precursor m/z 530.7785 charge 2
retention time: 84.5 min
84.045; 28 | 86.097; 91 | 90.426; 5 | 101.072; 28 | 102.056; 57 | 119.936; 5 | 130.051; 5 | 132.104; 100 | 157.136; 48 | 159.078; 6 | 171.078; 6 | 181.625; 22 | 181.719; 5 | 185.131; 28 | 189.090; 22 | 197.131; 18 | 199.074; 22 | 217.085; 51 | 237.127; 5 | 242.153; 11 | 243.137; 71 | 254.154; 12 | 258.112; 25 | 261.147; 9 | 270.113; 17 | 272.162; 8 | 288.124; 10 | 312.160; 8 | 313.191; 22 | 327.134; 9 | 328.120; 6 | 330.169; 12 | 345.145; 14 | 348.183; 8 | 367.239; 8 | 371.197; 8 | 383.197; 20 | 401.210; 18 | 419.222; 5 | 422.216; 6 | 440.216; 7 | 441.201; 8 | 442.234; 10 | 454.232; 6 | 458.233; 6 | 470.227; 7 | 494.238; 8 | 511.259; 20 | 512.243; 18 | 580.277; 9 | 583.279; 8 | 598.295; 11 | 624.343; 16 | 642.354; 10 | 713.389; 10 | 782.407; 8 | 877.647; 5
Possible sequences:
* ALQESLASEL	99%
Mods: none
Molecular formula: C45H77N11O18
Matched intensity: 82%
Bond coverage: 7 of 9
Fragment ions:
84.045; 28 imm. E-H2O | 86.097; 91 imm. L/I | 90.426; 5 ? | 101.072; 28 imm. Q | 102.056; 57 imm. E | 119.936; 5 ? | 130.051; 5 ? | 132.104; 100 y1 | 157.136; 48 a2 | 159.078; 6 internal AS | 171.078; 6 ? | 181.625; 22 ? | 181.719; 5 ? | 185.131; 28 b2 | 189.090; 22 internal ES-CO | 197.131; 18 ? | 199.074; 22 internal ES-H2O | 217.085; 51 internal ES | 237.127; 5 ? | 242.153; 11 internal LQ | 243.137; 71 y2-H2O | 254.154; 12 internal SLA-H2O | 258.112; 25 internal QE | 261.147; 9 y2 | 270.113; 17 internal ASE-H2O | 272.162; 8 internal SLA | 288.124; 10 internal ASE | 312.160; 8 ? | 313.191; 22 b3 | 327.134; 9 internal QES-H2O | 328.120; 6 ? | 330.169; 12 y3-H2O | 345.145; 14 internal QES | 348.183; 8 y3 | 367.239; 8 ? | 371.197; 8 internal LQE | 383.197; 20 ? | 401.210; 18 y4-H2O | 419.222; 5 y4 | 422.216; 6 ? | 440.216; 7 ? | 441.201; 8 ? | 442.234; 10 b4 | 454.232; 6 ? | 458.233; 6 internal LQES | 470.227; 7 ? | 494.238; 8 ? | 511.259; 20 b5-H2O | 512.243; 18 b5-NH3 | 580.277; 9 ? | 583.279; 8 ? | 598.295; 11 ? | 624.343; 16 b6-H2O | 642.354; 10 b6 | 713.389; 10 b7 | 782.407; 8 b8-H2O | 877.647; 5 ?

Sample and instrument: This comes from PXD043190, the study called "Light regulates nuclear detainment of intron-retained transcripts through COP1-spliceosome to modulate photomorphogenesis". The sample was obtained from Arabidopsis thaliana. Sample conditions: genotype: DCS1 overexpression (YFP tag); treatment: immunoprecipitation bait DCS1 (YFP tag). Proteins were digested with trypsin. Run on Orbitrap Fusion, fragmented with HCD.